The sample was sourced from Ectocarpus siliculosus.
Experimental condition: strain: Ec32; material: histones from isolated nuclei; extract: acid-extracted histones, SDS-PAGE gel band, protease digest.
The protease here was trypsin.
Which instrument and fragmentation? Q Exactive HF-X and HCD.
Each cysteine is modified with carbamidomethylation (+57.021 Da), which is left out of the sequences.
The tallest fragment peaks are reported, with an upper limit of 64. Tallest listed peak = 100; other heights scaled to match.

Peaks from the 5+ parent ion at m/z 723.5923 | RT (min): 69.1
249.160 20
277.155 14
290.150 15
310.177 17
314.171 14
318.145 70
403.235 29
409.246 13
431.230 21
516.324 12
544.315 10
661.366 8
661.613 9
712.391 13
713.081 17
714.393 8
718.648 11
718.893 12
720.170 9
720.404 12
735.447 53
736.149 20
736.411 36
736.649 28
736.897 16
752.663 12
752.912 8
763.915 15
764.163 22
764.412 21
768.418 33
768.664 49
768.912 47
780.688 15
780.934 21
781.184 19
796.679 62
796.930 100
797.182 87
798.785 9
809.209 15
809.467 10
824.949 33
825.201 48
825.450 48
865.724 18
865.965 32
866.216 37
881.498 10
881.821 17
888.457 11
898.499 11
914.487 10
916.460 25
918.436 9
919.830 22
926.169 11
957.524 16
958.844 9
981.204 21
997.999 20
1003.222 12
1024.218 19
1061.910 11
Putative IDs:
- GPYLLEALDTM(ox)KEPTRPTDKPLRLPLQDVYK, probability 0.90
Mods: oxidation on M11
Calculated monoisotopic mass: 3612.9226 Da
Precursor error: +0.7 ppm
Intensity explained: 26%
Backbone bonds with an ion: 12 of 30
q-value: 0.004
Protein's organism: Ectocarpus siliculosus
Order not fixed by the main ion series: G1-Y3, D9-M11, K12-E13, P14-R16, P17-D19, K20-D28, Y30-K31
Matched peaks: 318.145 -> b3; 735.447 -> y12²⁺; 403.235 -> a4; 916.460 -> b16²⁺; 919.830 -> y23³⁺; 981.204 -> y25³⁺; 431.230 -> b4; 1024.218 -> y26³⁺; 713.081 -> y18³⁺; 310.177 -> y2; 957.524 -> y24³⁺; 290.150 -> a3; 314.171 -> int LEA; 409.246 -> y3; 1061.910 -> y27³⁺; 544.315 -> b5; 798.785 -> y20³⁺